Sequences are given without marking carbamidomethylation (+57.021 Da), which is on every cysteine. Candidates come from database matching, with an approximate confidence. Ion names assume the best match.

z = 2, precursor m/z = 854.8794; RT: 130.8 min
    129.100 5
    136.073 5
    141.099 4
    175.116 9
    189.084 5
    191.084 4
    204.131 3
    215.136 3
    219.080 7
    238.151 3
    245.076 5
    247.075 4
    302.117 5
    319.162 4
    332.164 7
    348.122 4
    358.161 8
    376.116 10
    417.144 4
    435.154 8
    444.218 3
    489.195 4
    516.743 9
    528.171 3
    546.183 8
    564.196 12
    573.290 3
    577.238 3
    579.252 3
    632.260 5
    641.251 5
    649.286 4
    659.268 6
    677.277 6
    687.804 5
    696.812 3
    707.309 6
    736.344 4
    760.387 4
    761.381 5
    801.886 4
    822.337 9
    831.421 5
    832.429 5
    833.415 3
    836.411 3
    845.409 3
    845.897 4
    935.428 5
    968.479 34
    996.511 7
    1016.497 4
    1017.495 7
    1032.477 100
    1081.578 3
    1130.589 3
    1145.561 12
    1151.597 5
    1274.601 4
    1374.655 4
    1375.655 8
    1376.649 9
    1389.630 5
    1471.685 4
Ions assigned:
mz,ion
175.116,y1 +R
579.252,y5
707.309,y6 +Q
822.337,y7 +D
935.428,y8 +I
1032.477,y9 +P
516.743,y9++
1145.561,y10 +L
573.290,y10++
1274.601,y11 +E
1389.630,y12 +D
189.084,b2 +ST
435.154,b4 +MD
564.196,b5 +E
677.277,b6 +L
444.218,y4-CH4SO
968.479,y9-CH4SO
302.117,b3-H2O
417.144,b4-H2O
546.183,b5-H2O
659.268,b6-H2O
649.286,a6
191.084,AM[+15.9949]-CO internal
219.080,AM[+15.9949] internal
245.076,DE internal
247.075,MD internal
348.122,TMD internal
358.161,DEL internal
376.116,MDE internal
ID: STMDELPIDQAM[+15.9949]ADR 0.99
Modified residues: oxidation on M12
Theoretical neutral mass: 1707.7444 Da
Precursor mass error: -0.1 ppm
Explained intensity: 66%
Bonds covered: 10 of 14

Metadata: Experimental condition: organism: Synechococcus; treatment: uninfected. Protease for the digest: trypsin. Mass spectrometer: Q Exactive. Fragmentation method: HCD.